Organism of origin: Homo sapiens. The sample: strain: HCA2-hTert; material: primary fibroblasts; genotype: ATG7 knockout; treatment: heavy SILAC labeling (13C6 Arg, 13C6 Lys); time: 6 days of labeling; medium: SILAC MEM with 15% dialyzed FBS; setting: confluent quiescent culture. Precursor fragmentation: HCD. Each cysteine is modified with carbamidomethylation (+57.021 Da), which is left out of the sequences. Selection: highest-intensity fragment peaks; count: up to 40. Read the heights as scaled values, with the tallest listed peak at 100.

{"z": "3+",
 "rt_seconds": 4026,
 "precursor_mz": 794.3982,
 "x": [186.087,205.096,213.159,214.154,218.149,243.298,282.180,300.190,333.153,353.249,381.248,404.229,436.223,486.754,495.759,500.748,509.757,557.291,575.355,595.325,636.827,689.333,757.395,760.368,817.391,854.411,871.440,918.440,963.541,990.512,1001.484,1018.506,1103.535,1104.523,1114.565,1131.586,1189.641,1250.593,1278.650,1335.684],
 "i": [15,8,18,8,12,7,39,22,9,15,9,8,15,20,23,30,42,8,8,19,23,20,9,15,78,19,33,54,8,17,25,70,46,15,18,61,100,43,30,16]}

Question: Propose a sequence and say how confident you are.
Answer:
* QLFRPDNFIFGQTGAGNNWAK | confident, 99%

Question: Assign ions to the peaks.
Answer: 186.09 = internal GQ | 205.10 = internal FG | 214.15 = a2 | 218.15 = y2 | 333.15 = internal FGQ | 404.23 = y3 | 436.22 = b7++ | 500.75 = b8-H2O++ | 509.76 = b8++ | 557.29 = b9-H2O++ | 689.33 = y6 | 757.40 = b6 | 760.37 = y7 | 817.39 = y8 | 854.41 = b7-NH3 | 871.44 = b7 | 918.44 = y9 | 990.51 = a8 | 1001.48 = b8-NH3 | 1018.51 = b8 | 1114.57 = b9-NH3 | 1131.59 = b9 | 1250.59 = y12 | 1278.65 = b10 | 1335.68 = b11